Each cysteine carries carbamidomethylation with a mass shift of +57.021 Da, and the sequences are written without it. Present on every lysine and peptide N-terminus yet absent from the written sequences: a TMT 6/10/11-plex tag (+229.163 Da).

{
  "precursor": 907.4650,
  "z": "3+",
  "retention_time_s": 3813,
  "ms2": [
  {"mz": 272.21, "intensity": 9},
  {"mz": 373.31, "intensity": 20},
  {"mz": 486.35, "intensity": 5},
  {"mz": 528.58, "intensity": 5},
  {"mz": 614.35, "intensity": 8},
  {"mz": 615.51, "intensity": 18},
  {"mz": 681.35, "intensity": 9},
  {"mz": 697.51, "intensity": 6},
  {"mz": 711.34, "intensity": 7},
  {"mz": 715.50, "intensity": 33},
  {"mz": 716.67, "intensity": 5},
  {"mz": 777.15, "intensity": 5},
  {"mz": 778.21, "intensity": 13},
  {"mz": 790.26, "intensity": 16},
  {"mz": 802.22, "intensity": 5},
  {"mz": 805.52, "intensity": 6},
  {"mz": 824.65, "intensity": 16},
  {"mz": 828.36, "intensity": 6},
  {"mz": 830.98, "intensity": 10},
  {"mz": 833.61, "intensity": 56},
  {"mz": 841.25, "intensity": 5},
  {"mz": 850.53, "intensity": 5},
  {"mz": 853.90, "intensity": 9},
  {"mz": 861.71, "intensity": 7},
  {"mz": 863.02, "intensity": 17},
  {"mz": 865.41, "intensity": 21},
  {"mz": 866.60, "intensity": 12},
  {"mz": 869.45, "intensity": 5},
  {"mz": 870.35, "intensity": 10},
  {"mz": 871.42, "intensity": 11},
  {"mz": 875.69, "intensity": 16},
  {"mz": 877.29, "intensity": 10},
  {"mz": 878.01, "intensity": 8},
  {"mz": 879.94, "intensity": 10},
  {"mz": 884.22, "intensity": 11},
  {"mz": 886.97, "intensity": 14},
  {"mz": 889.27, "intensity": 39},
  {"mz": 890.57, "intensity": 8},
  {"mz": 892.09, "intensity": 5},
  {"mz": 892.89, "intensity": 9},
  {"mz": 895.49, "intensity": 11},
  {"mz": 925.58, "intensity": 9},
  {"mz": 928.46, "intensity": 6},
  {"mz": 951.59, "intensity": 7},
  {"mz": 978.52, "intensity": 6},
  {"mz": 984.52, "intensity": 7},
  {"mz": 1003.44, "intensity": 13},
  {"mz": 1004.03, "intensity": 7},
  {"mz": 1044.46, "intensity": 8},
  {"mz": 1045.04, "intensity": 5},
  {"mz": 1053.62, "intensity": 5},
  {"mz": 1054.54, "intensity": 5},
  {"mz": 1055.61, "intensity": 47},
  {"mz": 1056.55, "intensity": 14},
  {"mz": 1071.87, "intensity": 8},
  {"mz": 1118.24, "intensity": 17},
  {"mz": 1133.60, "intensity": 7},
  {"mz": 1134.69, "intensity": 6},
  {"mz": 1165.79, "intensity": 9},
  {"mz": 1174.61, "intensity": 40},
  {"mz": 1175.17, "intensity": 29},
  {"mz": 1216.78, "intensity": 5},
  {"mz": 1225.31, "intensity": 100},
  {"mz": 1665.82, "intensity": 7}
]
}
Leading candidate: ALLSTPN[Deamidated]GAPDGTSTEISYEITPR (prob. 85%); anything else (prob. 15%)
PTMs: deamidation on N7
Monoisotopic mass: 2719.3755 Da
Precursor error: -0.9 ppm
Explained intensity: 60%
Backbone bonds with an ion: 11 of 23
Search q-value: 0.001
Taxon: Mus musculus
Measured neutral mass: 2719.373 Da
Residues the ladder does not order: A1-S4, P6-G8, P10-E16, P23-R24
Peaks accounted for: y(2) 272.21, y(3) 373.31, y(4) 486.35, b(4) 614.35, y(5) 615.51, b(5)-18 697.51, b(5) 715.50, b(5)+i 716.67, y(6) 778.21, y(15)-18^2 824.65, y(15)^2 833.61, b(16)-18^2 863.02, y(7) 865.41, y(7)+i 866.60, b(17)^2 928.46, y(8) 978.52, b(8) 984.52, y(19)^2 1003.44, b(19)-18^2 1044.46, b(19)^2 1053.62, b(9) 1055.61, b(9)+i 1056.55, b(20)^2 1118.24, b(21)-18^2 1165.79, b(21)^2 1174.61, b(22)^2 1225.31, y(15) 1665.82

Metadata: The sample is from Mus musculus. Sample details: strain: embryonic stem cells; material: cells; extract: CAPTURE2.0 biotin pull-down (biotinylated dCas9 with MIR-targeting sgRNAs). Proteolysis: trypsin. MS2 spectra: CID, acquired on Orbitrap Eclipse. Fragment m/z values are accurate only to about 0.5.